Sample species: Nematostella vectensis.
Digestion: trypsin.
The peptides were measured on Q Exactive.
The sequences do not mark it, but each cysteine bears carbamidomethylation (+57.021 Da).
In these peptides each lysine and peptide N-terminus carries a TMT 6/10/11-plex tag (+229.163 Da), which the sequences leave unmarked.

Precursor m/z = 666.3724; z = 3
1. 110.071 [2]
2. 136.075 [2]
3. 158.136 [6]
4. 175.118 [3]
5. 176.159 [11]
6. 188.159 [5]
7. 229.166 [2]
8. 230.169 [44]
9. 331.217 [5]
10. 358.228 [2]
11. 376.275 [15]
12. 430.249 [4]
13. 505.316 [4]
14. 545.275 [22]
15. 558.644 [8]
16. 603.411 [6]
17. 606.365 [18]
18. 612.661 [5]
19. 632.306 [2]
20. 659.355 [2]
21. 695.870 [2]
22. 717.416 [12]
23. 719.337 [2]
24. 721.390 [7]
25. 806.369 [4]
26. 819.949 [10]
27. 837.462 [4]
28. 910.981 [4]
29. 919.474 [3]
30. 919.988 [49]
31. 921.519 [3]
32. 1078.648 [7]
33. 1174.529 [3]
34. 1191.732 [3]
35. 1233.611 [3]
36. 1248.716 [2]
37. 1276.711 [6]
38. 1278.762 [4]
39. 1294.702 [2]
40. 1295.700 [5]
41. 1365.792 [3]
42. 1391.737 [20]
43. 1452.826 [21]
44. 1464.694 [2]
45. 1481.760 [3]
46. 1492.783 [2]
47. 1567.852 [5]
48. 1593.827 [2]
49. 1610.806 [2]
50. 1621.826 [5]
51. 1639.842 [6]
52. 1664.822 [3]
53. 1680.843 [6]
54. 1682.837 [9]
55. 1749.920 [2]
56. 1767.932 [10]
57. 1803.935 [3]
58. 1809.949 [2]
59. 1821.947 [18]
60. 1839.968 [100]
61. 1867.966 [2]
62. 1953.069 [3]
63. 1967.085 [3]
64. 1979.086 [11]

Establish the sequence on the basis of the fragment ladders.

Given a precursor m/z of 666.3724 and a charge of 3+, the neutral mass equals 1996.095 Da.

The y series is read from the C-terminus and starts from water plus a proton (19.018):
y1 376.275: +357.257 = K(+229.16)
y2 505.316: +129.041 = E
y3 606.365: +101.049 = T
y4 721.390: +115.025 = D
y5 1078.648: +357.258 = K(+229.16)
y6 1191.732: +113.084 = L/I
y7 1278.762: +87.030 = S
y8 1365.792: +87.030 = S
y9 1452.826: +87.034 = S
y10 1567.852: +115.026 = D
From the last y ion up to MH+: 429.25 = a gap that may be A + E, after taking off the terminal +229.16 (this step gives no order)

b ions, from the N-terminus, starting at a proton (1.007):
b2 430.249: +429.242 = a gap that may be A + E, after taking off the terminal +229.16 (this step gives no order)
b3 545.275: +115.026 = D
b4 632.306: +87.031 = S
b5 719.337: +87.031 = S
b6 806.369: +87.032 = S
b8 1276.711: +470.342 = a gap that may be K(+229.16) + L/I (this step gives no order)
b9 1391.737: +115.026 = D
b10 1492.783: +101.046 = T
b11 1621.826: +129.043 = E
From the last b ion to the whole peptide (MH+ - H2O): 357.27 = K(+229.16)

Sequence with mass gaps: <gap 429.242>DSSSLKDTEK. L is written for L/I.

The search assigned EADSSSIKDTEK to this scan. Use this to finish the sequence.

429.242: [+229.1629]-EA, 429.243 by calculation
Total: 1996.093 Da calculated, 1996.095 Da from the precursor.

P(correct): 0.99
Matched peaks:
  376.275 y1
  505.316 y2
  606.365 y3
  721.390 y4
  1078.648 y5
  1191.732 y6
  1278.762 y7
  1365.792 y8
  1452.826 y9
  1567.852 y10
  819.949 y11^2
  430.249 b2
  545.275 b3
  632.306 b4
  719.337 b5
  806.369 b6
  1276.711 b8
  1391.737 b9
  1492.783 b10
  1621.826 b11
  331.217 a1
  1248.716 a8
  1593.827 a11
  230.169 intact tag